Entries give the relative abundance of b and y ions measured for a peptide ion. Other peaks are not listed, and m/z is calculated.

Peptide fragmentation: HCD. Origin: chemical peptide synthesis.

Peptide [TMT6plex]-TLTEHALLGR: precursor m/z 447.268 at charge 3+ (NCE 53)
331.218/999 b1;
444.302/540 b2;
175.119/378 y1;
545.350/270 b3;
529.346/216 y5;
232.140/162 y2;
458.309/135 y4;
674.392/135 b4;
345.224/108 y3

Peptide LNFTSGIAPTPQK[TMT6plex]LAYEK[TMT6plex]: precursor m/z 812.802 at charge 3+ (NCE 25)
816.990/999 y10^2+;
852.503/799 y5;
937.561/300 y13^2+;
981.077/300 y14^2+;
228.134/200 b2;
717.940/200 y8^2+;
804.425/200 b8;
1031.601/200 y15^2+;
909.050/100 y12^2+

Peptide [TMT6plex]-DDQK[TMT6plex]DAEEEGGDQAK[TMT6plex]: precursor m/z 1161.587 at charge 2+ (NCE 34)
1060.568/999 b5;
575.371/949 y3;
1262.606/699 y10;
931.978/669 y13^2+;
989.492/649 y14^2+;
460.224/549 b2;
1747.802/539 b12;
376.276/529 y1;
804.441/370 y6;
933.484/270 y7;
1389.690/260 b8;
1062.526/240 y8;
1518.732/240 b9;
447.313/200 y2;
1260.647/190 b7;
945.541/170 b4;
345.197/130 b1;
1131.605/130 b6;
874.405/120 b12^2+;
1191.569/90 y9;
747.420/80 y5

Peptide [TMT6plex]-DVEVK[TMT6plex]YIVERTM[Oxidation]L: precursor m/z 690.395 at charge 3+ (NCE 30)
345.197/999 b1;
515.321/999 b5^2+;
596.853/999 b6^2+;
702.929/999 b8^2+;
767.450/999 b9^2+;
573.308/500 b3

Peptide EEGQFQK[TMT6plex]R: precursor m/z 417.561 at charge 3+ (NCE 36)
175.119/999 y1;
496.796/959 y6^2+;
404.256/809 y4^2+;
330.721/310 y3^2+;
266.692/190 y2^2+;
468.285/180 y5^2+;
561.317/100 y7^2+

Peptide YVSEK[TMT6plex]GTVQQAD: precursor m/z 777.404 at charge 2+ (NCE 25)
1093.609/999 b8;
675.367/849 b10^2+;
1221.668/669 b9;
710.885/569 b11^2+;
461.199/460 y4;
836.472/430 b5;
646.338/370 y10^2+;
333.140/350 y3;
611.337/350 b9^2+;
994.541/330 b7;
1291.669/200 y10;
1075.594/180 y8;
205.082/150 y2

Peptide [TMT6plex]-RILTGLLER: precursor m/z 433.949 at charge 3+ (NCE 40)
175.119/999 y1;
587.351/549 y5;
385.758/450 b5^2+;
193.639/410 b1^2+;
417.246/380 y3;
688.399/380 y6;
442.300/300 b6^2+;
386.271/230 b1;
770.509/220 b5;
304.162/190 y2;
883.593/150 b6;
530.330/140 y4;
801.483/140 y7;
914.567/100 y8;
498.842/80 b7^2+;
357.247/60 b4^2+;
499.355/60 b2;
563.363/60 b8^2+;
250.181/50 b2^2+;
306.723/30 b3^2+;
713.487/20 b4;
265.668/10 y4^2+;
612.439/10 b3

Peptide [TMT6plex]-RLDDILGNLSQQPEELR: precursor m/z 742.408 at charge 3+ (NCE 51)
365.208/999 b4^2+;
307.695/699 b3^2+;
729.409/440 b4;
175.119/350 y1;
288.203/290 y2;
614.382/210 b3;
193.639/140 b1^2+;
643.341/140 y5;
386.271/130 b1;
417.246/80 y3;
421.750/50 b5^2+;
499.355/50 b2;
546.288/50 y4;
506.803/40 b7^2+;
563.825/40 b8^2+;
842.493/40 b5;
1126.642/40 b8;
478.292/30 b6^2+;
986.490/30 y8;
1012.599/30 b7;
250.181/20 b2^2+;
955.577/20 b6;
899.458/10 y7;
969.510/10 b15^2+

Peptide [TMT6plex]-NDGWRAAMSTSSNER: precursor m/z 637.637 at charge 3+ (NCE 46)
175.119/999 y1;
459.240/769 b2;
516.262/579 b3;
780.348/340 y7;
344.213/230 b1;
726.836/200 y13^2+;
592.269/190 y5;
702.341/180 b4;
1053.463/180 y10;
911.389/170 y8;
500.762/150 b7^2+;
982.426/150 y9;
429.725/140 b5^2+;
693.316/140 y6;
304.162/130 y2;
505.237/120 y4;
566.282/110 b8^2+;
418.204/70 y3;
609.798/70 b9^2+;
660.322/60 b10^2+;
465.243/30 b6^2+;
703.838/30 b11^2+;
747.354/30 b12^2+;
784.350/30 y14^2+

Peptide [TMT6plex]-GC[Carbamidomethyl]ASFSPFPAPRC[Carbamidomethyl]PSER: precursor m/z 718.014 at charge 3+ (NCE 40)
175.119/999 y1;
839.392/659 b6;
605.291/649 b4;
752.360/440 b5;
518.259/250 b3;
488.246/210 y4;
447.222/170 b2;
648.277/160 y5;
1083.513/140 b8;
287.192/130 b1;
657.325/130 y11^2+;
989.461/120 b16^2+;
535.264/100 y9^2+;
817.891/70 y14^2+;
304.162/60 y2;
451.219/60 y7^2+;
853.409/60 y15^2+;
1069.521/60 y9;
901.431/50 y7;
774.375/40 y13^2+;
936.445/40 b7;
700.841/30 y12^2+;
752.882/30 b12^2+;
391.194/20 y3

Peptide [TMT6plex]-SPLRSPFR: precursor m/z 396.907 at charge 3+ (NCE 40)
317.202/999 b1;
175.119/529 y1;
342.224/290 b4^2+;
506.272/290 y4;
419.240/260 y3;
527.339/150 b3;
385.740/130 b5^2+;
322.187/120 y2;
436.759/110 y7^2+;
210.124/70 y3^2+;
414.255/30 b2;
507.800/30 b7^2+;
331.690/20 y5^2+;
388.232/20 y6^2+;
434.266/10 b6^2+

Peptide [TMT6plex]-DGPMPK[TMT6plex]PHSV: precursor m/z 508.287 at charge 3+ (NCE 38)
542.815/999 b6^2+;
402.219/290 b2;
630.312/140 b4;
439.230/90 y4;
342.177/70 y3;
345.197/70 b1;
205.118/30 y2;
499.271/30 b3;
447.274/20 y6^2+;
591.341/20 b7^2+;
659.871/20 b8^2+;
893.541/20 y6